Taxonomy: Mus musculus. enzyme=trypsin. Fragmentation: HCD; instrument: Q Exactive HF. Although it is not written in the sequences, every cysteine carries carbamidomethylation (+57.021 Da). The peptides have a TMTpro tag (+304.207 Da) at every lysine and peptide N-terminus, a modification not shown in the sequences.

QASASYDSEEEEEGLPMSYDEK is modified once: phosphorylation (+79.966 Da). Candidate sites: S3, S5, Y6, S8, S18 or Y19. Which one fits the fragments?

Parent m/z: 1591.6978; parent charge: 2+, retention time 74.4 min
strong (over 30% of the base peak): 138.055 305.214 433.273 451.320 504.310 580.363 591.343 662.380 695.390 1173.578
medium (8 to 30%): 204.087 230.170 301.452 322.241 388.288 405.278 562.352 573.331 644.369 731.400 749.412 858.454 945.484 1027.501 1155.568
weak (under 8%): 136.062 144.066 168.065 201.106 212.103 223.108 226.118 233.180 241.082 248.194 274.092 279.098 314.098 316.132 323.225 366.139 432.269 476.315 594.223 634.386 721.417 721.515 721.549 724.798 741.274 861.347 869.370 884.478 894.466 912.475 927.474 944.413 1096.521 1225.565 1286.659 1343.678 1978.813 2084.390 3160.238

The modification is on S8: QASASYDS(+79.97)EEEEEGLPMSYDEK. b6 at 912.475 and b7 at 1027.501 can be explained by S8 but not by Y6. Supporting ion data: b5 at 749.412, b6 at 912.475 and b7 at 1027.501. Fit: S8, not S5. Checked against b3 at 591.343, b4 at 662.380 and b7 at 1027.501: S8 fits, no fit for S3.

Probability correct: 99%
Matched peaks: [(451.320, "y1"), (580.363, "y2"), (695.390, "y3"), (858.454, "y4"), (945.484, "y5"), (1173.578, "y7"), (1286.659, "y8"), (1343.678, "y9"), (433.273, "b1"), (504.310, "b2"), (591.343, "b3"), (662.380, "b4"), (749.412, "b5"), (912.475, "b6"), (1027.501, "b7"), (562.352, "y2-H2O"), (927.474, "y5-H2O"), (1155.568, "y7-H2O"), (573.331, "b3-H2O"), (644.369, "b4-H2O"), (731.400, "b5-H2O"), (894.466, "b6-H2O"), (1096.521, "b8-H3PO4"), (1225.565, "b9-H3PO4"), (405.278, "a1"), (476.315, "a2"), (634.386, "a4"), (721.417, "a5"), (884.478, "a6"), (279.098, "YD internal"), (316.132, "PMS internal"), (594.223, "PMSYD internal"), (305.214, "cleaved tag")]